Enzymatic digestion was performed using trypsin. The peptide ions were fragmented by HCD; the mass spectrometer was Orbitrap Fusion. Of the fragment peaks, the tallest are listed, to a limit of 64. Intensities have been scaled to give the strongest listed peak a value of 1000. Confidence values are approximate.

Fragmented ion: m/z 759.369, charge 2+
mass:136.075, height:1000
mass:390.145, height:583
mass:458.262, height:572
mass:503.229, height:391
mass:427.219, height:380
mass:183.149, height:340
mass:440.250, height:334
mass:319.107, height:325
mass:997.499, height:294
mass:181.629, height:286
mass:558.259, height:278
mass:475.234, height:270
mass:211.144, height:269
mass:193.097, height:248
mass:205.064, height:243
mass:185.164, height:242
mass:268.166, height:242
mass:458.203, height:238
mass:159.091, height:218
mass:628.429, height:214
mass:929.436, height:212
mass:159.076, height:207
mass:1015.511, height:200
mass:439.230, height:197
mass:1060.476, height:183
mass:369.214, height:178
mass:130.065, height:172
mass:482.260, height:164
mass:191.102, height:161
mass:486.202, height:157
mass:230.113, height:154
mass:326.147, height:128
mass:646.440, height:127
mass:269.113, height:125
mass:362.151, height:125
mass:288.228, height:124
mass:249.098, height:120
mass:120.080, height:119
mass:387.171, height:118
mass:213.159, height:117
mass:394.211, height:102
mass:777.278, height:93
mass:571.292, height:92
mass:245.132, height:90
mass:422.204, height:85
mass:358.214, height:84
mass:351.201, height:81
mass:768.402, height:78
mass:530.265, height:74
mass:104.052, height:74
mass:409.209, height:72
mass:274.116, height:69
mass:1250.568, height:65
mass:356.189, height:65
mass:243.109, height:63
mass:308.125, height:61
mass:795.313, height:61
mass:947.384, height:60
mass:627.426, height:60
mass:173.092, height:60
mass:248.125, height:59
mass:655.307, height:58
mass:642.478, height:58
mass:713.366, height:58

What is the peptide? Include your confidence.
M[+15.9949]GNALPLTDMPLGTA, probability 99%

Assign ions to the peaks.
ion	m/z
b4	390.145
y5	458.262
b5	503.229
int(PLTD)	427.219
y5-H2O	440.250
b3	319.107
y10-H2O	997.499
int(PLTDM)	558.259
a5	475.234
b2	205.064
int(PLG)	268.166
b9	929.436
y10	1015.511
b5-CH4SO	439.230
b10	1060.476
int(PLGT)	369.214
y2	191.102
b5-NH3	486.202
y3-H2O	230.113
b4-CH4SO	326.147
a4	362.151
y6-H2O	571.292
Imm-M	104.052
int(GNA)	243.109
y2-H2O	173.092
y3	248.125
b7	713.366

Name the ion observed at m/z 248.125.
The peak at m/z 248.125 belongs to y3, i.e. the last 3 residues (GTA), charge 1+.